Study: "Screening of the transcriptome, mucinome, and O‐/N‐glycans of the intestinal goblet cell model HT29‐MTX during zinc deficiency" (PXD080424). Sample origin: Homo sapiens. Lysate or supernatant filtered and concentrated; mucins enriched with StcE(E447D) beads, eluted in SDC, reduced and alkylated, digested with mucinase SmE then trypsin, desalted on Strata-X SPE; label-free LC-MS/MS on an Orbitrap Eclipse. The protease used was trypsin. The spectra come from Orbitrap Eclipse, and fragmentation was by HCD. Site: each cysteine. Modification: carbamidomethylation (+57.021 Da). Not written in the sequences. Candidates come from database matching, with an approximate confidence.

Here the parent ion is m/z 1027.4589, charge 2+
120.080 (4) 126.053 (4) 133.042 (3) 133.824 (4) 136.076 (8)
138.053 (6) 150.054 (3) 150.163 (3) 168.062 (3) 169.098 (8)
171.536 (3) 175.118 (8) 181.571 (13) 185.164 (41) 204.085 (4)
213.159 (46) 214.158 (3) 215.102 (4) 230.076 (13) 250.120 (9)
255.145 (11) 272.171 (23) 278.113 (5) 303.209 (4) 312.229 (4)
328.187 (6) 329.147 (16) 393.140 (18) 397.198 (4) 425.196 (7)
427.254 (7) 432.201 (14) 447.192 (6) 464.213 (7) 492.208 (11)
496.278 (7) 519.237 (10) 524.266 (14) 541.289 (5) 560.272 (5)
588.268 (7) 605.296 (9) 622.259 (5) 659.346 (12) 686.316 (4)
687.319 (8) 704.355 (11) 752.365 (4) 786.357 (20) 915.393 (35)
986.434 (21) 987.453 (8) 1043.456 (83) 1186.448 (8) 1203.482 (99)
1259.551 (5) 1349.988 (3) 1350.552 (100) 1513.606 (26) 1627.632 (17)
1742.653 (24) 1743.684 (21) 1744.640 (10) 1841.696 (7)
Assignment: VLVDNYFCGAED(-h2o)GLSCPR
Match confidence: 85%
Modifications: dehydration on D12
Formula: C88H132N24O29S2
Intensity explained: 75%
Bonds covered: 14 of 17
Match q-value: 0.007
Source protein: Mucin-5AC (MUC5AC, P98088)
Taxon: Homo sapiens
Neutral mass: 2052.903 Da
Residues the ladder does not order: V1-L2, D12-L14
Fragment matches: y12 (1350.552); y11 (1203.482); y10 (1043.456); b2 (213.159); a2 (185.164); y8 (915.393); y13 (1513.606); y2 (272.171); y9 (986.434); y7 (786.357); internal-DNY (393.140); y14 (1627.632); internal-VDN (329.147); y3 (432.201); b5-NH3 (524.266); internal-DN (230.076); y2-NH3 (255.145); internal-VDNY (492.208); b6 (704.355); y4 (519.237); imm. Y (136.076); y11-NH3 (1186.448); y1 (175.118); b4 (427.254); internal-LVD (328.187); internal-NY (278.113); b5 (541.289); b3 (312.229); internal-VD (215.102); imm. F (120.080); imm. C(cam) (133.042)